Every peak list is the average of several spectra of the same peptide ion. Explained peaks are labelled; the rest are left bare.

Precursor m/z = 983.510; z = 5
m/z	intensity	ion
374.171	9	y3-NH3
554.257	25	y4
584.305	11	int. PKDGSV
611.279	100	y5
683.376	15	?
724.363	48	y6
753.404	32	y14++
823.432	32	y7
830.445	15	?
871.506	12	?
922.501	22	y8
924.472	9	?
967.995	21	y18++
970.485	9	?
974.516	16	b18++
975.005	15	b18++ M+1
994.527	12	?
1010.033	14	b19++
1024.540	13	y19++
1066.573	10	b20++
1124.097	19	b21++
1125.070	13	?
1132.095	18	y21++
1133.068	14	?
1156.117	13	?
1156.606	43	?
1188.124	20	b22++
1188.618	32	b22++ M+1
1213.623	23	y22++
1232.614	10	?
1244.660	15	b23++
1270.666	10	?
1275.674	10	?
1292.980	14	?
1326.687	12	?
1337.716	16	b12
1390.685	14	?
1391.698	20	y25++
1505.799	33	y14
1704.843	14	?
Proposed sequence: SDVLFTFNKATLKPEGQAALDQLYSQLSNLDPKDGSVVVLGYTDR
Confidence: 0.90
Calculated mass: 4912.5135 Da

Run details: Sample from Escherichia coli. The peptide ions were fragmented by HCD.